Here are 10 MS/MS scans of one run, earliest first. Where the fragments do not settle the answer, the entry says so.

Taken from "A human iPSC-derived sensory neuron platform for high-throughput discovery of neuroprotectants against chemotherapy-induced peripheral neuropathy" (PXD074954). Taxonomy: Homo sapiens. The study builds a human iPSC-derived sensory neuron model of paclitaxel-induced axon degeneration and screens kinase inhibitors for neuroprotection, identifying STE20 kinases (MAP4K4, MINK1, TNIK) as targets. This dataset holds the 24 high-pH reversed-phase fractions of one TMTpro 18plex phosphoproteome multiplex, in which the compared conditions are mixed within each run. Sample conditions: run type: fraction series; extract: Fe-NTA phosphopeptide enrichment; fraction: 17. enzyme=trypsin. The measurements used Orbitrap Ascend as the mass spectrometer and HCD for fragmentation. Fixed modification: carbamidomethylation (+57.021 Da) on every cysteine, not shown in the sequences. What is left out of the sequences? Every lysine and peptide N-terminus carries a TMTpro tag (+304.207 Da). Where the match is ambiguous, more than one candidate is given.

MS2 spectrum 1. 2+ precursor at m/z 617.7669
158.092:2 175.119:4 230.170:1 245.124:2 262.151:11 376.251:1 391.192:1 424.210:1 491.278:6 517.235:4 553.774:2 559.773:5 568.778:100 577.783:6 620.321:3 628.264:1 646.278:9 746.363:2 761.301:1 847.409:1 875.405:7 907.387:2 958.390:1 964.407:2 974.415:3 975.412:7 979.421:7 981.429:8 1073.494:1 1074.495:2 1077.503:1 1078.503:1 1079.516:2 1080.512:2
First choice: ADEGS[Phospho]ESR
Posterior probability: 99%
Peak assignments: 568.778 = p-H3PO4²⁺, 262.151 = y2, 646.278 = y6-H3PO4, 875.405 = b6-H3PO4, 491.278 = b2, 517.235 = y5-H3PO4, 175.119 = y1, 620.321 = b3, 158.092 = y1-NH3, 746.363 = b5-H3PO4, 245.124 = y2-NH3, 391.192 = y3, 761.301 = y7-H3PO4, 376.251 = b1

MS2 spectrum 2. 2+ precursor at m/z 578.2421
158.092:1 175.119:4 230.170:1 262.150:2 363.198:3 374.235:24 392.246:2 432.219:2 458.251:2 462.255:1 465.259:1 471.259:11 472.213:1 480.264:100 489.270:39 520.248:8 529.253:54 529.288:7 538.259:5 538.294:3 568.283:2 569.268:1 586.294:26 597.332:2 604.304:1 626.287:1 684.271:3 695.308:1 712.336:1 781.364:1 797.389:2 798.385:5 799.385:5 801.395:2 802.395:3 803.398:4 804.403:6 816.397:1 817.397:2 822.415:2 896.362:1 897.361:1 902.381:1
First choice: S[Phospho]PGS[Phospho]TSR
Posterior probability: 98%
Peak assignments: 529.253 = p-H3PO4²⁺, 586.294 = y6-H3PO4, 175.119 = y1, 363.198 = y3, 684.271 = y6, 432.219 = y4-H3PO4, 262.150 = y2, 472.213 = b1, 695.308 = b4-H3PO4, 626.287 = b3, 569.268 = b2, 158.092 = y1-NH3

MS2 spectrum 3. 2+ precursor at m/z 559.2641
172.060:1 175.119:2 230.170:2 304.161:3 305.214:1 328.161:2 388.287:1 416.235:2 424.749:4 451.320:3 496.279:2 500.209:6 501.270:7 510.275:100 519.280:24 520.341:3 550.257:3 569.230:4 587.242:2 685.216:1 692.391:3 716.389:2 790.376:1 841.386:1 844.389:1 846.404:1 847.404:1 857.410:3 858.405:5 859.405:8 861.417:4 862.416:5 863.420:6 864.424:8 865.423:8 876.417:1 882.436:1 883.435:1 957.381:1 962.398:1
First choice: S[Phospho]AAAEER
Posterior probability: 90%
Peak assignments: 510.275 = p-H3PO4²⁺, 304.161 = y2, 550.257 = p-H2O²⁺, 175.119 = y1, 716.389 = b5-H3PO4, 305.214 = whole tag

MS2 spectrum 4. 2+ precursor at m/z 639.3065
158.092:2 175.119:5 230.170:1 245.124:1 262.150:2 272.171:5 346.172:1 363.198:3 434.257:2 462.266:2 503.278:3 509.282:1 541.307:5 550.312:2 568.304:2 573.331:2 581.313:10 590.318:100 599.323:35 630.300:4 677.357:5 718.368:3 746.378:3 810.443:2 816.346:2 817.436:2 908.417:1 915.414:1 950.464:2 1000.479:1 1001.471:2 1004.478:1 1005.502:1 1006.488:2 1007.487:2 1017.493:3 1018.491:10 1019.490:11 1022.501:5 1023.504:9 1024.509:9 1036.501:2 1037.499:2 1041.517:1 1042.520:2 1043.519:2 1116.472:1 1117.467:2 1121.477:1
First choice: ES[Phospho]SQVTSR
Posterior probability: 98%
Peak assignments: 677.357 = y6, 175.119 = y1, 630.300 = p-H2O²⁺, 503.278 = b2-H3PO4, 718.368 = b4-H3PO4, 363.198 = y3, 746.378 = y7-H3PO4, 434.257 = b1, 817.436 = b5-H3PO4, 462.266 = y4, 262.150 = y2, 816.346 = b4, 158.092 = y1-NH3, 346.172 = y3-NH3, 915.414 = b5, 245.124 = y2-NH3

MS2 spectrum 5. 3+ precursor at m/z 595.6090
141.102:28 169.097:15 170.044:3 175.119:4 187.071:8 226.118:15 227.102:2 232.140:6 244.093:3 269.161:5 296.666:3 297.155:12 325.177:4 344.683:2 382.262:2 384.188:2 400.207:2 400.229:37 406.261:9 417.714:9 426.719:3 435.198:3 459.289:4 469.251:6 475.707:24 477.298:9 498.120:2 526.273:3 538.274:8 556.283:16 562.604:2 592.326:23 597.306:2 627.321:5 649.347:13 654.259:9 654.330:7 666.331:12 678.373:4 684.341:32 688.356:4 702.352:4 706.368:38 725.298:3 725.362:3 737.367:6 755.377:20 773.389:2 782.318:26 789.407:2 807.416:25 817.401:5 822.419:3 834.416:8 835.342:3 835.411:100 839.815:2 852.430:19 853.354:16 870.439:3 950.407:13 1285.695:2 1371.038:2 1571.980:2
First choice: TADGGEPAGASS[Phospho]PAGR
Posterior probability: 98%
Peak assignments: 835.411 = b6, 706.368 = b5, 400.229 = y4, 684.341 = y8-H3PO4, 141.102 = internal PA-CO, 782.318 = y8, 807.416 = a6, 475.707 = y10²⁺, 592.326 = b3, 755.377 = y9-H3PO4, 852.430 = y10-H3PO4, 853.354 = y9, 556.283 = y6-H3PO4, 226.118 = internal PAG, 169.097 = internal PA, 950.407 = y10, 649.347 = b4, 297.155 = internal PAGA, 477.298 = b2, 406.261 = b1, 654.259 = y6, 187.071 = internal AD, 469.251 = y5-H3PO4, 232.140 = y2, 817.401 = b6-H2O, 627.321 = y7-H3PO4, 688.356 = b5-H2O, 459.289 = b2-H2O, 175.119 = y1, 678.373 = a5, 426.719 = y10-H3PO4²⁺, 835.342 = y9-H2O, 725.298 = y7, 244.093 = internal ADG, 384.188 = internal PAGAS, 227.102 = internal EP

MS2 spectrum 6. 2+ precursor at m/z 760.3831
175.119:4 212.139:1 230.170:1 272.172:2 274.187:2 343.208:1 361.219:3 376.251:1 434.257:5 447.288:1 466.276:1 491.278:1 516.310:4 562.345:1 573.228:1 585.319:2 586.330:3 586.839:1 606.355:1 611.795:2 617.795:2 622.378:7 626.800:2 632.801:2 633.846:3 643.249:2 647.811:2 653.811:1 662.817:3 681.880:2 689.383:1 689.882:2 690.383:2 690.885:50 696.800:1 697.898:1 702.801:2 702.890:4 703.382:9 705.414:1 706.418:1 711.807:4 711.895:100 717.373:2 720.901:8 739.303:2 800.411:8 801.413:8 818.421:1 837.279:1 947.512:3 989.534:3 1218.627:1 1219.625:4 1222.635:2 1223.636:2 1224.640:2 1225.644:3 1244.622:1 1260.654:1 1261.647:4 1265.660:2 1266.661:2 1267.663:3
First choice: EGPET[Phospho]PPRPR
Posterior probability: 90%
Peak assignments: 801.413 = b5-H3PO4 iso1, 800.411 = b5-H3PO4, 622.378 = y5, 434.257 = b1, 175.119 = y1, 717.373 = b4, 272.172 = y2, 491.278 = b2, 689.383 = a4, 705.414 = y6-H3PO4

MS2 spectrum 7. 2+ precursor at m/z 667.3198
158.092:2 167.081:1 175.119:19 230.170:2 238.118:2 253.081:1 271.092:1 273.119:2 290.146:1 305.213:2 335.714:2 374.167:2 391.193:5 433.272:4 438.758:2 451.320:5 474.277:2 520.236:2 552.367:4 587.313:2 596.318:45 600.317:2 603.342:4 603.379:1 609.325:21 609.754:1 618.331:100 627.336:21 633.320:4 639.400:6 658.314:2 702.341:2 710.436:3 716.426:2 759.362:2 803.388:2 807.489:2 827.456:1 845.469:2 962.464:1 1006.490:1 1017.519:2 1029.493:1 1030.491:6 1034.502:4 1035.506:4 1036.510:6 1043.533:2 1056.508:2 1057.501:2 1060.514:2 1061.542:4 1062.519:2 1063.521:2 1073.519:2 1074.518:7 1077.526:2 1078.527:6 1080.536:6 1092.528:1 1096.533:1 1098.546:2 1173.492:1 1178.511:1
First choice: QTS[Phospho]IETDR
Posterior probability: 80%
Next best: QT[Phospho]SIETDR [15%]
The doubt is over which residue is modified.
Peak assignments for the leading candidate: 618.331 = p-H3PO4²⁺, 175.119 = y1, 391.193 = y3, 433.272 = b1, 1061.542 = b7-H3PO4, 633.320 = y5, 603.342 = b3-H3PO4, 845.469 = b5-H3PO4, 158.092 = y1-NH3, 520.236 = y4, 658.314 = p-H2O²⁺, 716.426 = b4-H3PO4, 305.213 = whole tag, 803.388 = y7-H3PO4, 273.119 = y2-NH3, 374.167 = y3-NH3, 702.341 = y6-H3PO4, 290.146 = y2

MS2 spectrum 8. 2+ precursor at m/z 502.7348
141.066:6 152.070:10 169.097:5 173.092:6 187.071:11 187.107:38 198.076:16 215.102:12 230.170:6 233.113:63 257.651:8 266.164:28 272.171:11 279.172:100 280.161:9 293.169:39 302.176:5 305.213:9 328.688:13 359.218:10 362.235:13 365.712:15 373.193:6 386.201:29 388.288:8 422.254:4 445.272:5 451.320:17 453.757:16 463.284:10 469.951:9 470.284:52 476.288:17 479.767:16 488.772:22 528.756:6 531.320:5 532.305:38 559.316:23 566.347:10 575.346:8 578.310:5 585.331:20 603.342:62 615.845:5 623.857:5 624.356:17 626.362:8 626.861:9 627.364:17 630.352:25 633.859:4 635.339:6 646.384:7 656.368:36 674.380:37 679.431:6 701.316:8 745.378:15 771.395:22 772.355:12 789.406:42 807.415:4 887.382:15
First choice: GTS[Phospho]AADV
Posterior probability: 98%
Peak assignments: 233.113 = y2, 603.342 = b4-H3PO4, 789.406 = b6-H3PO4, 532.305 = b3-H3PO4, 674.380 = b5-H3PO4, 887.382 = b6, 362.235 = b1, 215.102 = y2-H2O, 772.355 = b5, 463.284 = b2, 305.213 = whole tag, 701.316 = b4, 445.272 = b2-H2O

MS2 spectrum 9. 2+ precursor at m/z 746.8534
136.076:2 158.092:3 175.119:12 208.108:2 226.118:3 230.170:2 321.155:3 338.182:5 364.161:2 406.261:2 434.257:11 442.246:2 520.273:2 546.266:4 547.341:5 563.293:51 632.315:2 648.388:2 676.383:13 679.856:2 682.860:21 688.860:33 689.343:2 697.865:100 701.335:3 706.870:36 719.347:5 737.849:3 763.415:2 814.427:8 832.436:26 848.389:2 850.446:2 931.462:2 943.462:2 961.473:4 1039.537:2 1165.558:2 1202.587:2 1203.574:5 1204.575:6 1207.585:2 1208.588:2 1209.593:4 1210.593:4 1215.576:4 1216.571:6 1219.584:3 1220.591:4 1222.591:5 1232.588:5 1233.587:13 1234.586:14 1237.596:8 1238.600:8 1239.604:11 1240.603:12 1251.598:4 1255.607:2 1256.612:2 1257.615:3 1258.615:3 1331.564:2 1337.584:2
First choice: EIESS[Phospho]PQYR
Posterior probability: 99%
Peak assignments: 697.865 = p-H3PO4²⁺, 563.293 = y4, 832.436 = b5-H3PO4, 676.383 = b3, 175.119 = y1, 434.257 = b1, 547.341 = b2, 719.347 = y6-H3PO4, 338.182 = y2, 961.473 = y8-H3PO4, 546.266 = y4-NH3, 226.118 = internal PQ, 737.849 = p-H2O²⁺, 321.155 = y2-NH3, 158.092 = y1-NH3, 763.415 = b4, 406.261 = a1, 136.076 = Imm-Y, 848.389 = y7-H3PO4, 648.388 = a3, 632.315 = y5-H3PO4

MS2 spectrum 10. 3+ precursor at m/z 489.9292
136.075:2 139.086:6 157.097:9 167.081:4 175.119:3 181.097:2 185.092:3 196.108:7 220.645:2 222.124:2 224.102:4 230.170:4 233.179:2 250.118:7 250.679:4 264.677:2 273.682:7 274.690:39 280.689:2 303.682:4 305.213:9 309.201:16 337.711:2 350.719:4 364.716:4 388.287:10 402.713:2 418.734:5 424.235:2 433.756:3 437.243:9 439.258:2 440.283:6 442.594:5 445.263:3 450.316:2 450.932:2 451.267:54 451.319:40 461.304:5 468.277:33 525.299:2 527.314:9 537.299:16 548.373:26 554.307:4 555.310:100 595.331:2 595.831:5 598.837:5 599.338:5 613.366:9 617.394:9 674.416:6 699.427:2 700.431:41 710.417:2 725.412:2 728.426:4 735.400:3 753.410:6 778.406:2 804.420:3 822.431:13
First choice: YSPTS[Phospho]PK
Posterior probability: 99%
Peak assignments: 555.310 = b2, 451.319 = y1, 274.690 = y2²⁺, 468.277 = b1, 548.373 = y2, 309.201 = y3-H3PO4²⁺, 537.299 = b2-H2O, 822.431 = b5-H3PO4, 157.097 = internal SP-CO, 617.394 = y3-H3PO4, 527.314 = a2, 305.213 = whole tag, 440.283 = a1, 753.410 = b4, 167.081 = internal SP-H2O, 185.092 = internal SP, 735.400 = b4-H2O, 725.412 = a4, 136.075 = Imm-Y